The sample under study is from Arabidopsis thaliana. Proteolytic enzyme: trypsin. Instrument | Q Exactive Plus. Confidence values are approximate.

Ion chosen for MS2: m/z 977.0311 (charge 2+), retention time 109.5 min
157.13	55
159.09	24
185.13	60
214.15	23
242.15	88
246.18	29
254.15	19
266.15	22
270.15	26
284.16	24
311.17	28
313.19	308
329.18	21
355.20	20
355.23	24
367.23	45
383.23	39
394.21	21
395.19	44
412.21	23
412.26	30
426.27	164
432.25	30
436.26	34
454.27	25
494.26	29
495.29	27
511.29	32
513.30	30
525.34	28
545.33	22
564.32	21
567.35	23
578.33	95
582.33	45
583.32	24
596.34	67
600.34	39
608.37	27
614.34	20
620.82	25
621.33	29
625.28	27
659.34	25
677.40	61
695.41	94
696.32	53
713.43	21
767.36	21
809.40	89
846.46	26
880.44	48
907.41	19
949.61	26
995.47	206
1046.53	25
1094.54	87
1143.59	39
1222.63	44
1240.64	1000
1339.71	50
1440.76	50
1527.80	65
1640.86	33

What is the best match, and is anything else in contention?
AIQLSTVPPAETEAIADVK, probability 99%

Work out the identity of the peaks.
157.13 [a2], 185.13 [b2], 214.15 [internal IQ-CO], 242.15 [internal IQ], 246.18 [y2], 266.15 [internal PPA], 311.17 [internal QLS-H2O], 313.19 [b3], 329.18 [internal QLS], 355.23 [internal IQL], 395.19 [internal PPAE], 426.27 [b4], 432.25 [y4], 495.29 [b5-H2O], 513.30 [b5], 545.33 [y5], 596.34 [b6-H2O], 614.34 [b6], 620.82 [y12^2], 621.33 [y12^2 iso1], 625.28 [internal PPAETE], 695.41 [b7-H2O], 713.43 [b7], 846.46 [y8], 1046.53 [y10], 1143.59 [y11], 1222.63 [y12-H2O], 1240.64 [y12], 1339.71 [y13], 1440.76 [y14], 1527.80 [y15], 1640.86 [y16]

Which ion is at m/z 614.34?
The ion at m/z 614.34 is b6, corresponding to the first 6 residues (AIQLST), charge 1+.

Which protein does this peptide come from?
Is a member of the PF|00364 Biotin-requiring enzymes family (BLP1, Q8VZ68), residues 55 to 73; number of other genes with the same peptide: 1.